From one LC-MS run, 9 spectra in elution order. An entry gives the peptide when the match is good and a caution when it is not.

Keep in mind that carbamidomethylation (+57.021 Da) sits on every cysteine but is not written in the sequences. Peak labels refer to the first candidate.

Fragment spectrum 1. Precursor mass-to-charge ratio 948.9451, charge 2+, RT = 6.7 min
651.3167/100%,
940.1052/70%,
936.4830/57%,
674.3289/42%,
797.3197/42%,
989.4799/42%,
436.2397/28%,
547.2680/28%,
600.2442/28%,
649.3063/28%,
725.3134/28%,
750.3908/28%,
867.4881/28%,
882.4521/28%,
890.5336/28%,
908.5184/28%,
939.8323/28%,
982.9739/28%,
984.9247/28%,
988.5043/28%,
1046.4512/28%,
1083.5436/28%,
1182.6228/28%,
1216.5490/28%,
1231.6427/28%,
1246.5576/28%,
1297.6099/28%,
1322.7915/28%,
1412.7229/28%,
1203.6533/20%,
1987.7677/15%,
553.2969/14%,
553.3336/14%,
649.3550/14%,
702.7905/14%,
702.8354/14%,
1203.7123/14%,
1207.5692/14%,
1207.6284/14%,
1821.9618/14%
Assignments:
y5-NH3 547.2680
b5 600.2442
y6 651.3167
y7 750.3908
y9 936.4830
y10 1083.5436
y11 1182.6228
b11 1246.5576
Ranking:
#1 NNQQDDVFSVVSQGFGR (probable, 90%)
Mods: none
Elemental formula: C80H121N25O29
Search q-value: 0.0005

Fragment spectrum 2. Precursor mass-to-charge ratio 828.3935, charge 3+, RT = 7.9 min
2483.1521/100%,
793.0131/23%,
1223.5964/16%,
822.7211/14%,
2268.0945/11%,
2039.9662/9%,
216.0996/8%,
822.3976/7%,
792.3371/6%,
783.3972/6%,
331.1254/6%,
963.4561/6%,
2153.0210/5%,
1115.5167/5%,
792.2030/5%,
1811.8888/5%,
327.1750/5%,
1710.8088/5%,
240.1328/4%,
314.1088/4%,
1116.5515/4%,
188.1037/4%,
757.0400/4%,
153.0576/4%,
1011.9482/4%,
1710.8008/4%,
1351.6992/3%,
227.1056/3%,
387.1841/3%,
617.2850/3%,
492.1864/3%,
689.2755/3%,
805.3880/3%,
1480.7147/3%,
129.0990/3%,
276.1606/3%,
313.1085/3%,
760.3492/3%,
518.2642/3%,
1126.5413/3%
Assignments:
a2 188.1037
b2 216.0996
y2 276.1606
b3-H2O 313.1085
b3 331.1254
y3-H2O 387.1841
y6 783.3972
y13(2+) 805.3880
prec-H2O(3+) 822.3976
prec-NH3(3+) 822.7211
y16(2+) 963.4561
y17-NH3(2+) 1011.9482
y9 1126.5413
y10 1223.5964
y11 1351.6992
y12 1480.7147
y14 1710.8088
y15 1811.8888
y17 2039.9662
y18 2153.0210
y19 2268.0945
prec 2483.1521
Ranking:
#1 NTDLNNTTEEKPDVEHQIEEK (secure, 99%)
Mods: none
Elemental formula: C102H163N29O43
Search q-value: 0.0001
Protein: Sister chromatid cohesion protein PDS5 homolog C (PDS5C, Q8GUP3)
Location: 342-362
Organism: Arabidopsis thaliana

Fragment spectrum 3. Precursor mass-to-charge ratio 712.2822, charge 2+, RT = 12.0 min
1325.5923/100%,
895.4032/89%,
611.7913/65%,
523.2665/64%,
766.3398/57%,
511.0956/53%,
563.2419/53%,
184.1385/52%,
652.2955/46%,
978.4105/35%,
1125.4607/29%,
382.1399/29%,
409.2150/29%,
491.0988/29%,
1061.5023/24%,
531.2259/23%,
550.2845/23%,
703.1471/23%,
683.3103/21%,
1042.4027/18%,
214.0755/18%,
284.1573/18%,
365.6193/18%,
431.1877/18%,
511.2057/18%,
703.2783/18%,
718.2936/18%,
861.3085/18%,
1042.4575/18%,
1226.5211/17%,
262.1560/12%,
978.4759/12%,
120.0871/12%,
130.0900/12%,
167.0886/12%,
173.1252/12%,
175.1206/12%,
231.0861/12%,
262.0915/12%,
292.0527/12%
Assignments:
a2 173.1252
y1 175.1206
y2 262.1560
b3-H3PO4 284.1573
b3 382.1399
y3 409.2150
b4-H3PO4 431.1877
y4 523.2665
y9-H3PO4(2+) 563.2419
y5 652.2955
prec-H2O(2+) 703.2783
y6 766.3398
y7 895.4032
y9-H3PO4 1125.4607
Ranking:
#1 SLT[+79.9663]M[+15.9949]ENENFSR (probable, 95%)
Mods: phosphorylation on T3 and oxidation on M4
Elemental formula: C54H87N16O25PS

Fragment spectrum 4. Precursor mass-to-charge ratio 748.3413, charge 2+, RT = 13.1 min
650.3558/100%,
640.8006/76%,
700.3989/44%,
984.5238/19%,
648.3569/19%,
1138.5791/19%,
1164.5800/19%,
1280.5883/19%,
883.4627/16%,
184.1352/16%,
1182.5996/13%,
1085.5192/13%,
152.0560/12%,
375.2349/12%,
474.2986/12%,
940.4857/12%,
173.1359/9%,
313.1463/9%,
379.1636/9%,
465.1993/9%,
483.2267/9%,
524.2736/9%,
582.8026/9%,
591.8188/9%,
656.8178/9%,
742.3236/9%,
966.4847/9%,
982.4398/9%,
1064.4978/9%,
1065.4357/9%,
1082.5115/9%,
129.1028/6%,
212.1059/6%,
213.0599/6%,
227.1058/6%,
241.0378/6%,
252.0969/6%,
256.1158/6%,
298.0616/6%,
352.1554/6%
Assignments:
b3 313.1463
y3 375.2349
y4 474.2986
y11-H3PO4(2+) 591.8188
y11(2+) 640.8006
y6 700.3989
y8-H3PO4 883.4627
y9-H3PO4 984.5238
y11-H3PO4 1182.5996
y11 1280.5883
Ranking:
#1 TNPTTS[+79.9663]NPEVSIR (probable, 95%)
Mods: phosphorylation on S6
Elemental formula: C58H99N18O26P
Protein: ATP synthase subunit beta, chloroplastic (atpB, P19366)
Location: 3-15
Organism: Arabidopsis thaliana

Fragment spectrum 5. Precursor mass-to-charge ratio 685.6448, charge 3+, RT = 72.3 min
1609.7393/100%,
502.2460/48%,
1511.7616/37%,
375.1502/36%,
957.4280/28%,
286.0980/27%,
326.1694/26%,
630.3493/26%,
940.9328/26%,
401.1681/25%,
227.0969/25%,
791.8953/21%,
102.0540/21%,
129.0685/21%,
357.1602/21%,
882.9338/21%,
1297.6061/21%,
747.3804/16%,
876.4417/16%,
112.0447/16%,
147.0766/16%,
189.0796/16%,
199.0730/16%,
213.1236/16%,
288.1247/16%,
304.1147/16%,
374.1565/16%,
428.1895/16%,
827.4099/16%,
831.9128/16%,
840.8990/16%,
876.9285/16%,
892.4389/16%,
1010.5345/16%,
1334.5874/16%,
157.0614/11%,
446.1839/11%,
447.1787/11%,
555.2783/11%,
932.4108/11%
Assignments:
imm. E 102.0540
a2 147.0766
b2-H2O 157.0614
b3-H2O 286.0980
b3 304.1147
PVE internal 326.1694
b4 375.1502
b5 446.1839
y4 502.2460
y5 630.3493
y14-H3PO4(2+) 791.8953
y15-H3PO4(2+) 827.4099
y14(2+) 840.8990
y16-NH3(2+) 932.4108
y16(2+) 940.9328
y13-H3PO4 1511.7616
y13 1609.7393
Ranking:
#1 SSEAAPVETKS[+79.9663]EEKPEEK (uncertain, 60%)
#2 SSEAAPVET[+79.9663]KSEEKPEEK (outside chance, 30%)
The site of the modification is ambiguous.

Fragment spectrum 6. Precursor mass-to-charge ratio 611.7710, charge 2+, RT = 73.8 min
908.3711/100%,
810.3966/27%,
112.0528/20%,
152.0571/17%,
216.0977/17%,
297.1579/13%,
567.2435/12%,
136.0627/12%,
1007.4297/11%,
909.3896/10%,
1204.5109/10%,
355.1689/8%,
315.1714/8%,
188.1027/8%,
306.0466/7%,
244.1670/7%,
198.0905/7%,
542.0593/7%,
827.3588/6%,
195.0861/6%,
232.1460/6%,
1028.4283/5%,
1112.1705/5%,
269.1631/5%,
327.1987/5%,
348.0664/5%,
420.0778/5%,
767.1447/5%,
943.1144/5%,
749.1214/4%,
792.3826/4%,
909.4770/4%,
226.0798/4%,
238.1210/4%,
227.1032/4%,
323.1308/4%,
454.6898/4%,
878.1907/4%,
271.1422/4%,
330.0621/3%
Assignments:
a2 188.1027
b2-H2O 198.0905
b2 216.0977
PE internal 227.1032
y2 244.1670
b3-H2O 297.1579
b3 315.1714
y3-H3PO4 327.1987
y7(2+) 454.6898
y7-H3PO4 810.3966
y7 908.3711
y8-H3PO4 909.4770
y8 1007.4297
Ranking:
#1 NTVPEQET[+79.9663]PK (probable, 90%)
Mods: phosphorylation on T8
Elemental formula: C48H80N13O22P
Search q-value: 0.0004
Protein: Dehydrin ERD10 (ERD10, P42759)
Location: 7-16
Organism: Arabidopsis thaliana

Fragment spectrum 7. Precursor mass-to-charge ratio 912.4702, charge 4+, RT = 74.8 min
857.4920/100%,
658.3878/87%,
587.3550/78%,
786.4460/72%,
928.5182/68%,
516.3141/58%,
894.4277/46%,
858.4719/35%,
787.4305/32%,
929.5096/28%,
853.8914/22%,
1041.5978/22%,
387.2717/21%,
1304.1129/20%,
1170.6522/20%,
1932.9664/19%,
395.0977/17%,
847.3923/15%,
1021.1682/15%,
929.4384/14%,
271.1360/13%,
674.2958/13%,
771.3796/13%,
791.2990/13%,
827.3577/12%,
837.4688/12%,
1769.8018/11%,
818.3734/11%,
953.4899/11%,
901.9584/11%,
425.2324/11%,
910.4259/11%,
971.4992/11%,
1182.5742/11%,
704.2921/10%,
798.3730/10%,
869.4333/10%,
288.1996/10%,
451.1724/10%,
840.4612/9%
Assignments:
y2 288.1996
y3 387.2717
y4 516.3141
y5 587.3550
y6 658.3878
y7 786.4460
y8-NH3 840.4612
b17(2+) 853.8914
y8 857.4920
b18(2+) 910.4259
y9 928.5182
y10 1041.5978
y11 1170.6522
b24(2+) 1182.5742
b19 1932.9664
Ranking:
#1 GGYTISDDSSGNKPDVILIGTGSELEIAAQAAEVLR (probable, 90%)
Mods: none
Elemental formula: C156H256N42O58
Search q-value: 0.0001

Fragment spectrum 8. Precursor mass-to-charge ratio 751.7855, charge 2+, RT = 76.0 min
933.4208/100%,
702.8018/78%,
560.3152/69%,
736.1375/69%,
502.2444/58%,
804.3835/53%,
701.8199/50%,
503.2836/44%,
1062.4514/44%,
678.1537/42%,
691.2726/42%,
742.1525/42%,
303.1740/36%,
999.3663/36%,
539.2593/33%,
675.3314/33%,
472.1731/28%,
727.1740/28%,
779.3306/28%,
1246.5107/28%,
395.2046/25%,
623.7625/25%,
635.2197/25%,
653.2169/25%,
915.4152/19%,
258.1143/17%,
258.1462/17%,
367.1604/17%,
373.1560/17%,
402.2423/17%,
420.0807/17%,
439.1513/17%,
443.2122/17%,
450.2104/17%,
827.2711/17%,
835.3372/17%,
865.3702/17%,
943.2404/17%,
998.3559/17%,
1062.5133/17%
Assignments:
y2 303.1740
y3 402.2423
b5-H3PO4 472.1731
y4 503.2836
y5 560.3152
y11-H3PO4(2+) 623.7625
y6 675.3314
prec-H3PO4(2+) 702.8018
y7 804.3835
y8-H2O 915.4152
y8 933.4208
b8 943.2404
y9 1062.4514
y11-H3PO4 1246.5107
Ranking:
#1 SAS[+79.9663]DEEEDGTVQR (probable, 90%)
#2 S[+79.9663]ASDEEEDGTVQR (outside chance, 10%)
The site of the modification is ambiguous.
Mods: phosphorylation on S3
Elemental formula: C54H88N17O31P

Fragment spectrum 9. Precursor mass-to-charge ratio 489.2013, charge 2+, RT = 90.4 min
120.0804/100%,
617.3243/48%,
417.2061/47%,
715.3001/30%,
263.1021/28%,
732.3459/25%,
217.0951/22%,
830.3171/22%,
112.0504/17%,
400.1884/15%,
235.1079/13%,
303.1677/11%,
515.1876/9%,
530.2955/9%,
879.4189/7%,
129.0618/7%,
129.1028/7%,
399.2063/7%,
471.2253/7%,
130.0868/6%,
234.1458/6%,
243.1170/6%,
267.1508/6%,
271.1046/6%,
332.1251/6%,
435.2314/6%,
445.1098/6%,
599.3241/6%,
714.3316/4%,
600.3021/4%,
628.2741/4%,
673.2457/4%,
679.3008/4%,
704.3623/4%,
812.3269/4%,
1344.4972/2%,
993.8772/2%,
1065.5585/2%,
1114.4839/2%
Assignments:
imm. F 120.0804
y1-H2O 129.1028
y1-NH3 130.0868
y2 234.1458
a2 235.1079
b2 263.1021
y3-H3PO4 303.1677
b3-H2O 332.1251
y4-H3PO4 417.2061
y4 515.1876
y5-H3PO4 530.2955
y6-H3PO4 617.3243
y5 628.2741
y6 715.3001
y7-H3PO4 732.3459
y7-H2O 812.3269
y7 830.3171
Ranking:
#1 FDSINS[+79.9663]SK (probable, 95%)
Mods: phosphorylation on S6
Elemental formula: C38H61N10O18P
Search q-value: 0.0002

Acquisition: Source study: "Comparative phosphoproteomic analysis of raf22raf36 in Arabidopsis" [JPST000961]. The sample is from Arabidopsis thaliana. The study examines how the Raf-like kinases Raf36 and Raf22, which act downstream of SnRK2 kinases, shape abscisic acid (ABA) signalling in Arabidopsis. Phosphoproteomes of wild-type and raf22raf36-1 double mutant plants were compared to find proteins phosphorylated downstream of these kinases. Digestion of the proteins employed trypsin. Acquisition was done on TripleTOF 5600.